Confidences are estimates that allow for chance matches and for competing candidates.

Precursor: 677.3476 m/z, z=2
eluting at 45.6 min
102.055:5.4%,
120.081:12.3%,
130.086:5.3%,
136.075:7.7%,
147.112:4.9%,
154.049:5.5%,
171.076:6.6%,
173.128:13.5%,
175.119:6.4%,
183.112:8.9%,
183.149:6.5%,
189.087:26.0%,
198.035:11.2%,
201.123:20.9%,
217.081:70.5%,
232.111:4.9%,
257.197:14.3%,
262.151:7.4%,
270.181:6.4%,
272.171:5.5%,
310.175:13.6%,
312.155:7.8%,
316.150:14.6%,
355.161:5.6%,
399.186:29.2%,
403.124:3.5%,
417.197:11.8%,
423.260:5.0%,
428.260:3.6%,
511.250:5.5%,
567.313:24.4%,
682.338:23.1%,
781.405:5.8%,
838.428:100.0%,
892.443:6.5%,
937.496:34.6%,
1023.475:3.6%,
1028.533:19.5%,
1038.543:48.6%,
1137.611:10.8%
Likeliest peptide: SEVTVGVDGSLYK [high, 99%]
Formula: C59H96N14O22
Error: -1.3 ppm
Matched intensity: 77%
Bond coverage: 10 of 12
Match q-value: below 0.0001
Protein match: Hexokinase (Q26609)
Protein positions: 392-404
Species: Schistosoma mansoni
Assigned peaks:
y1: 147.112
y2: 310.175
y3: 423.260
y5: 567.313
y6: 682.338
y7: 781.405
y8: 838.428
y9: 937.496
y10: 1038.543
y11: 1137.611
b2: 217.081
b3: 316.150
b4: 417.197
y1-NH3: 130.086
b4-H2O: 399.186
a2: 189.087
internal-VT-CO: 173.128
internal-VT-H2O: 183.112
internal-VT: 201.123
immonium E: 102.055
immonium Y: 136.075

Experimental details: The sample originates from Schistosoma mansoni. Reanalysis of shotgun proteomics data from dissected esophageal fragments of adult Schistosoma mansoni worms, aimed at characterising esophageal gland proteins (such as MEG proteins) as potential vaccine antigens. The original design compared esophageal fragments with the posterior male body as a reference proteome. Sample conditions: material: esophageal fragment of adult worm; time: adult, 45 days after mouse infection. Protein cleavage by trypsin. Acquired on Q Exactive HF.